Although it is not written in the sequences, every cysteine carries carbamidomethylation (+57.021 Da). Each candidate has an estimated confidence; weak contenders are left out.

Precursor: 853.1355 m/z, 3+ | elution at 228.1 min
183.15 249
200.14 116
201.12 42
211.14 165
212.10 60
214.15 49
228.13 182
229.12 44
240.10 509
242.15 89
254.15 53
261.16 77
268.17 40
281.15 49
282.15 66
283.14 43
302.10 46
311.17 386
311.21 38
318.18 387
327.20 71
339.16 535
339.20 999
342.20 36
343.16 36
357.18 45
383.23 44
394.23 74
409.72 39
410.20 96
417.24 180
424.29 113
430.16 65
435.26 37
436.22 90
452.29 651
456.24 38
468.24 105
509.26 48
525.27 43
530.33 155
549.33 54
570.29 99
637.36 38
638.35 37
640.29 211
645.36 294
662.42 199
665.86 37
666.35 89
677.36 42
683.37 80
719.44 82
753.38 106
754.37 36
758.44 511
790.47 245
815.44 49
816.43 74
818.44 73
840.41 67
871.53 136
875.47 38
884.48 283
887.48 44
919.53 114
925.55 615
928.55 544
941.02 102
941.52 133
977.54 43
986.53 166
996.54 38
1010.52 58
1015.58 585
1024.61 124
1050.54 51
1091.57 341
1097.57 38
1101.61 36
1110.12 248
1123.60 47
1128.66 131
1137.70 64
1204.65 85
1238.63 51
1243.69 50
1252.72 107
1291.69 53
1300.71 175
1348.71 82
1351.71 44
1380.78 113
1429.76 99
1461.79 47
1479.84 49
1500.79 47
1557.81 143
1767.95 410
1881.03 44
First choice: AN(-17.03)AVPIQLPIGAEGDLSGIIDLVGNK, 0.70; or something unlisted, 0.30
Neutral mass: 2556.385 Da
Matched peaks:
- PI-CO internal, 183.15
- LS internal, 201.12
- PI internal, 211.14
- a3, 212.10
- IQ-CO internal, 214.15
- DL internal, 229.12
- b3, 240.10
- IQ internal, 242.15
- y2, 261.16
- AVP internal, 268.17
- EGD internal, 302.10
- a4, 311.17
- y3, 318.18
- b4, 339.16
- PIQ internal, 339.20
- IID internal, 342.20
- y4, 417.24
- b5, 436.22
- PIQL internal, 452.29
- PIGAE internal, 468.24
- PIGAEG internal, 525.27
- y5, 530.33
- y6, 645.36
- PIQLPI internal, 662.42
- b7, 677.36
- y7, 758.44
- y8, 871.53
- y18-H2O²⁺, 875.47
- y18²⁺, 884.48
- y9, 928.55
- y19²⁺, 941.02
- y19²⁺ M+1, 941.52
- y20-NH3²⁺, 996.54
- y10, 1015.58
- y22-NH3²⁺, 1101.61
- y22²⁺, 1110.12
- y12, 1243.69
- y13, 1300.71
- y15, 1500.79
- y16, 1557.81
- y18, 1767.95
- y19, 1881.03

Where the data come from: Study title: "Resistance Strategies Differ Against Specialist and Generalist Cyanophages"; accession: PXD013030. Sample conditions: organism: Synechococcus; treatment: cyanophage infection. Protease: trypsin. Mass spectrometer Q Exactive, fragmentation HCD.